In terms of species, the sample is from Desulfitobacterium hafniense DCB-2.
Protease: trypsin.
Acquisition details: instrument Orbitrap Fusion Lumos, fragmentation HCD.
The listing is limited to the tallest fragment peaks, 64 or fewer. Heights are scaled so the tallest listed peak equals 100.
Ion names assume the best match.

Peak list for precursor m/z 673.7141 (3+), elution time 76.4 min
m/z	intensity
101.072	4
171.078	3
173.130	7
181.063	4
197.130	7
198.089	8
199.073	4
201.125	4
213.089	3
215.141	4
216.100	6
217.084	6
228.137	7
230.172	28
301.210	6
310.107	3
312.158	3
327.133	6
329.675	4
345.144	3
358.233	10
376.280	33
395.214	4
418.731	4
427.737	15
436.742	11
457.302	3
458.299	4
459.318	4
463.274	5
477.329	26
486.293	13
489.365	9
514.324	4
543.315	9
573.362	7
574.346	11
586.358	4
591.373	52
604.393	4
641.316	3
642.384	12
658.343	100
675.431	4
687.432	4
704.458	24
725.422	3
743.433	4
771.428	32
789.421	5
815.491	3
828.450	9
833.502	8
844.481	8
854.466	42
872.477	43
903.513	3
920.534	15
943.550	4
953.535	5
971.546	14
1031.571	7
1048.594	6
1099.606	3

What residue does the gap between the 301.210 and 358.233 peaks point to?
A gap of 57.023 fits glycine (G), residue mass 57.021.

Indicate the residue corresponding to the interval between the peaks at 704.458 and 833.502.
It works out to 129.044, which fits glutamate (E) (residue mass 129.043).

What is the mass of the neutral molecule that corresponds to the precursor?
Computed: 2018.120 Da. Method: (m/z − 1.00728) × 3.

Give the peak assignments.
376.28 is y(1) | 477.33 is y(2) | 591.37 is y(3) | 704.46 is y(4) | 833.50 is y(5) | 920.53 is y(6) | 1048.59 is y(7) | 301.21 is b(1) | 358.23 is b(2) | 486.29 is b(3) | 543.32 is b(4) | 658.34 is b(5) | 771.43 is b(6) | 872.48 is b(7) | 971.55 is b(8) | 1099.61 is b(9) | 459.32 is y(2)-H2O | 573.36 is y(3)-H2O | 574.35 is y(3)-NH3 | 687.43 is y(4)-NH3 | 815.49 is y(5)-H2O | 903.51 is y(6)-NH3 | 1031.57 is y(7)-NH3 | 641.32 is b(5)-NH3 | 854.47 is b(7)-H2O | 953.54 is b(8)-H2O | 458.30 is a(3) | 743.43 is a(6) | 844.48 is a(7) | 943.55 is a(8) | 173.13 is internal TV-CO | 197.13 is internal LT-H2O | 198.09 is internal QS-H2O | 199.07 is internal SE-H2O | 201.13 is internal TV | 215.14 is internal LT | 216.10 is internal QS | 217.08 is internal SE | 228.14 is internal VQ | 327.13 is internal QSE-H2O | 345.14 is internal QSE | 101.07 is immonium Q | 230.17 is cleaved tag

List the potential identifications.
1) [TMT6plex]-AGQGDLTVQSEINTK[TMT6plex] (99%)

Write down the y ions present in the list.
y1, y2, y3, y4, y5, y6 and y7.

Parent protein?
Methyl-accepting chemotaxis sensory transducer with Cache sensor (Dhaf_3311, B8G2H9), residues 349 to 363.